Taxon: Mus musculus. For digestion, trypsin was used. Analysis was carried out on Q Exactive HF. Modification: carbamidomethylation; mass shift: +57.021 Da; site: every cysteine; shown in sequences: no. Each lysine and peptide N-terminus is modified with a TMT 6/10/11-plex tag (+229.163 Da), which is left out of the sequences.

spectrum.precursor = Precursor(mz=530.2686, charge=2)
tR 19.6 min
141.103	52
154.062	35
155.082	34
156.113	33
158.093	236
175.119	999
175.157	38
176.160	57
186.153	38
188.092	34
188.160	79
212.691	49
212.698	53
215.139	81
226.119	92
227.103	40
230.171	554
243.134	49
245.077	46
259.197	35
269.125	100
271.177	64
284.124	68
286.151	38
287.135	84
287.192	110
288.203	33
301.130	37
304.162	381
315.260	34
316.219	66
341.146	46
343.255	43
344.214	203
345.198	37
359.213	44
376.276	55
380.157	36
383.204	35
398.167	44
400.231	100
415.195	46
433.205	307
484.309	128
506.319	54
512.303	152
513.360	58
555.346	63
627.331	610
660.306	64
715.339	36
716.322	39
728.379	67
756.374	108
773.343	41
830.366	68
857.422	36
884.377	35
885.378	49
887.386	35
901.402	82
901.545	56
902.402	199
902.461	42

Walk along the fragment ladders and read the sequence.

The precursor sits at m/z 530.2686 with charge 2+, so the neutral mass is 1058.523 Da.

For the y series, read from the C-terminus and start from water plus a proton (19.018):
y1 175.119: +156.101 = R
y2 304.162: +129.043 = E
y3 433.205: +129.043 = E
y 716.322: +283.117 = a mass that would fit P + W
y 773.343: +57.021 = G
Final y -> MH+: 286.19 = G with the terminal +229.16

b series read N-terminus first; origin at a proton (1.007):
b1 287.192: +286.185 = G with the terminal +229.16
b2 344.214: +57.022 = G
b4 512.303: +168.089 = a mass that would fit A + P
b5 627.331: +115.028 = D
b6 756.374: +129.043 = E
Remaining mass between the last b ion and MH+ - H2O: 285.15 = a mass that would fit E + R, or V + W

Combined: GG[168.089]DEER. These steps give only the mass of each gap.

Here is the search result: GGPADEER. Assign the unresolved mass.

- PA: calculated 168.090, observed 168.089
Whole peptide: calculated 1058.520 Da, measured 1058.523.

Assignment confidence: secure
Identified fragments:
internal-GP 155.082
y1-NH3 158.093
y1 175.119
internal-GPA 226.119
tag ion 230.171
internal-DE 245.077
a1 259.197
internal-PAD 284.124
y2-H2O 286.151
y2-NH3 287.135
b1 287.192
y5-H2O(2+) 301.130
y2 304.162
a2 316.219
internal-GPAD 341.146
b2 344.214
y3-H2O 415.195
y3 433.205
a4 484.309
b4 512.303
b5 627.331
y6 716.322
a6 728.379
b6 756.374
y7 773.343